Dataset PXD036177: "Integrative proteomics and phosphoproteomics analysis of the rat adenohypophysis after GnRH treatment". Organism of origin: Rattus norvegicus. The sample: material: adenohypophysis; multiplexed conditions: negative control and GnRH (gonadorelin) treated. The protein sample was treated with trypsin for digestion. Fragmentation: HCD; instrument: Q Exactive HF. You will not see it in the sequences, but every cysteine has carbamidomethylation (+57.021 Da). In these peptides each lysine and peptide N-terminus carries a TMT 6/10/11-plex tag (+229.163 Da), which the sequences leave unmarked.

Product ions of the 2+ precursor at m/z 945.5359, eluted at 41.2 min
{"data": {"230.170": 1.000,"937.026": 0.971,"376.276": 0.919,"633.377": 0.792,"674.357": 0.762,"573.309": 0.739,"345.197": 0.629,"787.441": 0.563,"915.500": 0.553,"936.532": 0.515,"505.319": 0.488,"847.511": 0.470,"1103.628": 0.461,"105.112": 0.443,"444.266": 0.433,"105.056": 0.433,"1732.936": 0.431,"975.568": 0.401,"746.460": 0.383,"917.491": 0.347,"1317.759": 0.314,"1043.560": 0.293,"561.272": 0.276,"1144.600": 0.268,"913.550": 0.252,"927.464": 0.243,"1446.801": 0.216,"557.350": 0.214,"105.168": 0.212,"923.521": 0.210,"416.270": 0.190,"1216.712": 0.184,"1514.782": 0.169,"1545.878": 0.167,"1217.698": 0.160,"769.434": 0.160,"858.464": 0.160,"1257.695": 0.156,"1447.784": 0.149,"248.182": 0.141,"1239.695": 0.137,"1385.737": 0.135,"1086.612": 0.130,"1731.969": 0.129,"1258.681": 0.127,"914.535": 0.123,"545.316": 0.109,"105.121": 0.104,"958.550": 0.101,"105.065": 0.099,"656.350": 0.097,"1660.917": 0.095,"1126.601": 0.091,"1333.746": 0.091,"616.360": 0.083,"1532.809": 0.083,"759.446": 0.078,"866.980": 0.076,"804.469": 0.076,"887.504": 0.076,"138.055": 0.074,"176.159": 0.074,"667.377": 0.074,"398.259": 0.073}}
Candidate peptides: {"DVETLQQTIQEK": 0.99}
PTMs: only the fixed ones | Formula: C76[13C]8H142N18[15N]2O28 | Monoisotopic mass: 1889.0512 Da | Matched intensity: 71% | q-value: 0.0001
Peak assignments: 376.276 = y1 +K, 505.319 = y2 +E, 633.377 = y3 +Q, 746.460 = y4 +I, 847.511 = y5 +T, 975.568 = y6 +Q, 1103.628 = y7 +Q, 1216.712 = y8 +L, 1317.759 = y9 +T, 1446.801 = y10 +E, 1545.878 = y11 +V, 345.197 = b1 +D, 444.266 = b2 +V, 573.309 = b3 +E, 674.357 = b4 +T, 787.441 = b5 +L, 915.500 = b6 +Q, 1043.560 = b7 +Q, 1144.600 = b8 +T, 1257.695 = b9 +I, 1385.737 = b10 +Q, 1514.782 = b11 +E, 958.550 = y6-17, 656.350 = b4-18, 769.434 = b5-18, 1126.601 = b8-18, 416.270 = a2, 545.316 = a3, 759.446 = a5, 887.504 = a6, 936.532 = parent-18^2, 937.026 = parent-17^2, 230.170 = cleaved tag